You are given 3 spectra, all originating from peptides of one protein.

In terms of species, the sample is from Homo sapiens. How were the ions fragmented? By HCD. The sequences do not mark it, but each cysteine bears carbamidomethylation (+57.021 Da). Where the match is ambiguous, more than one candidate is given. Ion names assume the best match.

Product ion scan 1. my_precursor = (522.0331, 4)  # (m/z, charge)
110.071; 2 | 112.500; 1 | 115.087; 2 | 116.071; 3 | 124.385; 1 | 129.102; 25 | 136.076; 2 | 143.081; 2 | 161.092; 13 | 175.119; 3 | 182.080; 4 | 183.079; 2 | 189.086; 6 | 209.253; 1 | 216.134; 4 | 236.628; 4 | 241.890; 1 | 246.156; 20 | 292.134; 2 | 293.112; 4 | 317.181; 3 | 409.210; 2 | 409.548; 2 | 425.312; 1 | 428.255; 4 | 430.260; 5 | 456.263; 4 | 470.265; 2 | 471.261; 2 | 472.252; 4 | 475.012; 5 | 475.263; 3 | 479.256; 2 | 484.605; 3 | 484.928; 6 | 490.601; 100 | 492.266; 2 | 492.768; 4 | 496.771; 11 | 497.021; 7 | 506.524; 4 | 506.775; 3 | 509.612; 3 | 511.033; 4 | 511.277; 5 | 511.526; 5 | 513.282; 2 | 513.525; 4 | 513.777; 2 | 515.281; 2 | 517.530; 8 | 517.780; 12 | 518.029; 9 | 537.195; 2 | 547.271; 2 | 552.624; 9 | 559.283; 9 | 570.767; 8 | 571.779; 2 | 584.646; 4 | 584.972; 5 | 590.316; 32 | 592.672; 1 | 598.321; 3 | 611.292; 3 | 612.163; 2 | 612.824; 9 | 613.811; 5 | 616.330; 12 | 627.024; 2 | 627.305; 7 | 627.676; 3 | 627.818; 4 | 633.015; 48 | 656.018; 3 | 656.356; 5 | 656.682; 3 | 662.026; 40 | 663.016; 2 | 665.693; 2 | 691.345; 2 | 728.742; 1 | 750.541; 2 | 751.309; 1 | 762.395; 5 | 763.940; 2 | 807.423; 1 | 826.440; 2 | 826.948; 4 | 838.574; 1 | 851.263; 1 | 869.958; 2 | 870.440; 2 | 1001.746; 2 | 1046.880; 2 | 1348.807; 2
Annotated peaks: 161.092 -> a2; 175.119 -> y1; 189.086 -> b2; 216.134 -> int. SK; 236.628 -> y4++; 246.156 -> y2; 317.181 -> b3; 430.260 -> b4; 472.252 -> y4; 475.012 -> y17++++; 475.263 -> y17++++ isotope; 490.601 -> y13+++; 496.771 -> y18++++; 497.021 -> y18++++ isotope; 509.612 -> b14+++; 517.530 -> precursor-H2O++++; 517.780 -> precursor-NH3++++; 518.029 -> precursor-NH3++++ isotope; 552.624 -> y15+++; 559.283 -> y5; 590.316 -> y16+++; 598.321 -> b6-H2O; 616.330 -> b6; 633.015 -> y17+++; 662.026 -> y18+++
Call: TSKLADLRRQGKGDSPEAR 99%

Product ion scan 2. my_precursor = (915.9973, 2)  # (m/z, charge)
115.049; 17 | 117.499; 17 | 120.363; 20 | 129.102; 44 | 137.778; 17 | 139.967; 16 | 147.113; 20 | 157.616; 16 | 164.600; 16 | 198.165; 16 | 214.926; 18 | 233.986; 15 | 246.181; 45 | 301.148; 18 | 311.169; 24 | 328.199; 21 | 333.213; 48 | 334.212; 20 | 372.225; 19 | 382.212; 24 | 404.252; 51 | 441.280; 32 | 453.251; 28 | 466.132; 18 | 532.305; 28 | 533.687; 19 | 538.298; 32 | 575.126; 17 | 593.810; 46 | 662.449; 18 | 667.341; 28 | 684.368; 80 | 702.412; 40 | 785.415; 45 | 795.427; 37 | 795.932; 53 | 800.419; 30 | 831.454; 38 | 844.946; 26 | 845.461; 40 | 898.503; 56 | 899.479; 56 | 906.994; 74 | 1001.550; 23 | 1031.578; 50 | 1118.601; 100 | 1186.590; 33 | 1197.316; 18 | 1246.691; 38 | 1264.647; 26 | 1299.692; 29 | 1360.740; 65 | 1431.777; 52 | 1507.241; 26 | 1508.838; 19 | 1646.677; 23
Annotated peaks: 129.102 -> y1-H2O; 147.113 -> y1; 246.181 -> y2; 333.213 -> y3; 382.212 -> b5-H2O; 404.252 -> y4; 453.251 -> b6-H2O; 532.305 -> y5; 593.810 -> b13++; 702.412 -> y7; 795.427 -> y16++; 795.932 -> y16++ isotope; 800.419 -> b9; 831.454 -> y8; 844.946 -> y17++; 906.994 -> precursor-H2O++; 1031.578 -> y10; 1118.601 -> y11; 1186.590 -> b13; 1246.691 -> y12; 1299.692 -> b14; 1360.740 -> y13; 1431.777 -> y14
Call: AAVGTANKSTVEGIQASVK 99%

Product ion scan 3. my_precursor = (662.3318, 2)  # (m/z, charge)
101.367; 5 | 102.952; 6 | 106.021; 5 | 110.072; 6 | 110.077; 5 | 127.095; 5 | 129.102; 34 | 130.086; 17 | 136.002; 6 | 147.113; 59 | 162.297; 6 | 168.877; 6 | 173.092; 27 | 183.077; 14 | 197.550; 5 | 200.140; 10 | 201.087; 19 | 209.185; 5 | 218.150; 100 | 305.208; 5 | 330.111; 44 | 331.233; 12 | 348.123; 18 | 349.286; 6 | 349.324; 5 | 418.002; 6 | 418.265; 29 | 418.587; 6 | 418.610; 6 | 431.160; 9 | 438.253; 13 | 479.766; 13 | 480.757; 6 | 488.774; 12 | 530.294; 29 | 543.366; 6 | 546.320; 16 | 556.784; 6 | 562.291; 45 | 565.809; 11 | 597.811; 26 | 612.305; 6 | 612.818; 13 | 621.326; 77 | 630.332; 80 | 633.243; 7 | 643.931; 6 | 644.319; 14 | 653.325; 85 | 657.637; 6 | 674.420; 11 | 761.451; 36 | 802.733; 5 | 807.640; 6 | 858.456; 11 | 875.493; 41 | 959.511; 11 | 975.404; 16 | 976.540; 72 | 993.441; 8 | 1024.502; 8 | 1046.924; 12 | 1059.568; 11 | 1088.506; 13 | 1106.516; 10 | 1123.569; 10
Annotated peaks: 129.102 -> y1-H2O; 130.086 -> y1-NH3; 147.113 -> y1; 173.092 -> a2; 183.077 -> b2-H2O; 200.140 -> y2-H2O; 201.087 -> b2; 218.150 -> y2; 330.111 -> b3-H2O; 331.233 -> y3; 348.123 -> b3; 418.265 -> y4; 431.160 -> b4-H2O; 438.253 -> y8++; 479.766 -> y9-H2O++; 488.774 -> y9++; 530.294 -> y10-CH4SO++; 546.320 -> y5; 562.291 -> y10++; 565.809 -> y11-CH4SO++; 597.811 -> y11++; 630.332 -> precursor-CH4SO++; 653.325 -> precursor-H2O++; 674.420 -> y6; 761.451 -> y7; 875.493 -> y8; 959.511 -> y9-NH3; 976.540 -> y9; 1088.506 -> b10-H2O; 1106.516 -> b10; 1123.569 -> y10
Call: EAM[Oxidation]TNSKQSIAK 99%

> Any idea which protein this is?
Vinculin (VCL, P18206).

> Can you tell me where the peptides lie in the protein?
EAMTNSKQSIAK (375-386), TSKLADLRRQGKGDSPEAR (442-460), AAVGTANKSTVEGIQASVK (648-666).

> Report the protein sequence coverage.
50 of 1134 amino acid residues (4%).